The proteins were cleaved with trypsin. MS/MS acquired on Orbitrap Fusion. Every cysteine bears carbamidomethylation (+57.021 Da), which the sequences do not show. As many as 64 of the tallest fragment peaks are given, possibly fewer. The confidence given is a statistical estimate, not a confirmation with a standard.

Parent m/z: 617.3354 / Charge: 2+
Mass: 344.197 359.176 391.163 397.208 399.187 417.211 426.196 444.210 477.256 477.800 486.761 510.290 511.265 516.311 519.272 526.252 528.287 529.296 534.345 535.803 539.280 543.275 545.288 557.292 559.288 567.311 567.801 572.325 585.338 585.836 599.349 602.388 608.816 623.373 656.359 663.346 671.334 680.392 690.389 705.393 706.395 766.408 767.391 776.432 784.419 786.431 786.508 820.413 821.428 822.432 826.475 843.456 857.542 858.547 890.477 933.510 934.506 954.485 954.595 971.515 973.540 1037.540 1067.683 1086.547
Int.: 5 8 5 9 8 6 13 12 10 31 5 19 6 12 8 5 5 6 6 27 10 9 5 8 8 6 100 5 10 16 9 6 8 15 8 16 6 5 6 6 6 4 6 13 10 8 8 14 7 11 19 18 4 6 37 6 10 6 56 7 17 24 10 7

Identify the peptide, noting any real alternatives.
VPFNLM[+15.9949]ELVR, 0.99

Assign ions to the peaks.
344.197 = b3; 516.311 = y4; 519.272 = y8(2+); 535.803 = y9-CH4SO(2+); 559.288 = y9-NH3(2+); 567.801 = y9(2+); 585.338 = p-CH4SO(2+); 599.349 = y5-CH4SO; 608.816 = p-NH3(2+); 663.346 = y5; 776.432 = y6; 826.475 = y7-CH4SO; 890.477 = y7; 973.540 = y8-CH4SO; 1037.540 = y8
Probably co-isolated: INDTIVQLPAAIDVLKK, 3+, precursor 617.70. Ions: 444.210 = b4; 557.292 = b5; 602.388 = y5; 656.359 = b6; 784.419 = b7; 786.508 = y7; 857.542 = y8; 954.595 = y9; 1067.683 = y10